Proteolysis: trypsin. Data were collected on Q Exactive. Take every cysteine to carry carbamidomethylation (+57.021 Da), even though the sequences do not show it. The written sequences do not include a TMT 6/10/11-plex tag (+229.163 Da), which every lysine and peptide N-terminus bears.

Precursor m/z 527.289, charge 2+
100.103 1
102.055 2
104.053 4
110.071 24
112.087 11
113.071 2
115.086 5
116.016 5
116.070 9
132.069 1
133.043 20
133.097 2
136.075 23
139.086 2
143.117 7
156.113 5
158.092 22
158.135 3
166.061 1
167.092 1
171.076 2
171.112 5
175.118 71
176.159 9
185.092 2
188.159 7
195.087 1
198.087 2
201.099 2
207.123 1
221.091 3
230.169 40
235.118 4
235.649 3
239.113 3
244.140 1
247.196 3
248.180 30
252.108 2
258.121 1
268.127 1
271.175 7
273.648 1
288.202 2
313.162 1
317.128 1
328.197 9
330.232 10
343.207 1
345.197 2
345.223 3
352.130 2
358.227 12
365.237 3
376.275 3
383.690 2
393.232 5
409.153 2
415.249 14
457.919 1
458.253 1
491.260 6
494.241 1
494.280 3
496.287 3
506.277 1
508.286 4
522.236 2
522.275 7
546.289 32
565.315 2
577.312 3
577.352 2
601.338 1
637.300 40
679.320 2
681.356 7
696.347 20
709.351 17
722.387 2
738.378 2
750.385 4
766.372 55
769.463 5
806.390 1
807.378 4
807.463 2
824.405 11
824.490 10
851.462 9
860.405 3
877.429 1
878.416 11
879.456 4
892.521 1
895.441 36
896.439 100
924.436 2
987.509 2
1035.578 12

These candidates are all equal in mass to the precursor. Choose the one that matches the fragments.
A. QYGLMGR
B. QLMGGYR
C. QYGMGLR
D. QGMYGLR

D

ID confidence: very high
Fragment assignments: 104.053 imm(M), 112.087 imm(R-NH3), 136.075 imm(Y), 158.092 y1-NH3, 175.118 y1, 230.169 intact tag, 271.175 y2-NH3, 288.202 y2, 328.197 y3-NH3, 330.232 a1, 345.223 y3, 352.130 internal GMY, 358.227 b1, 409.153 internal GMYG, 415.249 b2, 491.260 y4-NH3, 508.286 y4, 546.289 b3, 679.320 y6-NH3, 681.356 a4, 696.347 y6, 709.351 b4, 738.378 a5, 766.372 b5, 851.462 a6, 879.456 b6